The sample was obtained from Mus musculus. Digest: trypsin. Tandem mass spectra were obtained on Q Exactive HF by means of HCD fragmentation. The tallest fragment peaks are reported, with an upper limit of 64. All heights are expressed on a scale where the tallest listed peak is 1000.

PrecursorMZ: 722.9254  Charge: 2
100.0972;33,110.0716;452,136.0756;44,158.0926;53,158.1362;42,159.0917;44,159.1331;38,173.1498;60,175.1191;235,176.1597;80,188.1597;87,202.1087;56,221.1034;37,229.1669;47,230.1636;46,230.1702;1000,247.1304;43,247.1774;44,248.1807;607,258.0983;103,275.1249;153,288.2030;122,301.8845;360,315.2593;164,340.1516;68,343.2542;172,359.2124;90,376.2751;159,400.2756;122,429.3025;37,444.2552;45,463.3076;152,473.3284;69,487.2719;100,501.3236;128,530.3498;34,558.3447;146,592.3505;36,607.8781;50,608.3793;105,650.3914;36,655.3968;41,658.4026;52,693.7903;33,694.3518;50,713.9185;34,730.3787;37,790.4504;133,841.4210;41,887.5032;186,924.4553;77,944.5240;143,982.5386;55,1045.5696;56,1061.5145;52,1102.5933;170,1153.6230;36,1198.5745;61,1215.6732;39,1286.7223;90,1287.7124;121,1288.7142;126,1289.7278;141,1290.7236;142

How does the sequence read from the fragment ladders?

For precursor m/z 722.9254 and charge 2+: neutral mass 1443.836 Da.

y ions in order from the C-terminus, measured from water plus a proton (19.018):
y1 376.2751: +357.2573 = K(+229.16)
y2 463.3076: +87.0325 = S
y3 592.3505: +129.0429 = E
y5 790.4504: +198.0999 = perhaps P + T (order unknown)
y6 887.5032: +97.0528 = P
y7 944.5240: +57.0208 = G
y8 1045.5696: +101.0456 = T
y9 1102.5933: +57.0237 = G
The whole peptide (MH+) lies 342.25 above the last y ion, matching L/I with the terminal +229.16

Series: b; read from: N-terminus; start: a proton (1.007):
b1 343.2542: +342.2469 = L/I with the terminal +229.16
b2 400.2756: +57.0214 = G
b3 501.3236: +101.0480 = T
b4 558.3447: +57.0211 = G
b5 655.3968: +97.0521 = P
b(n) 982.5386: +327.1418 = a stretch that the mass alone does not identify
Last b ion to whole peptide (MH+, less water): 444.29 = perhaps K(+229.16) + S (order unknown)

The steps fix [TMT6plex]-LGTGP[gap 198.0999]ESK[TMT6plex], where a mass stands for residues that they leave open. L stands for leucine or isoleucine, which have the same mass.

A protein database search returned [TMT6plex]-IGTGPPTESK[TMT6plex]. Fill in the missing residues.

198.0999 = PT (calculated 198.100)
Its calculated mass is 1443.834 Da, and the precursor gives 1443.836.

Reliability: secure, 99%
Interpreted peaks:
  376.2751 y1
  463.3076 y2
  592.3505 y3
  790.4504 y5
  887.5032 y6
  444.2552 y6++
  944.5240 y7
  1045.5696 y8
  1102.5933 y9
  343.2542 b1
  400.2756 b2
  501.3236 b3
  558.3447 b4
  655.3968 b5
  982.5386 b8
  315.2593 a1
  473.3284 a3
  530.3498 a4
  713.9185 precursor-H2O++
  230.1702 cleaved tag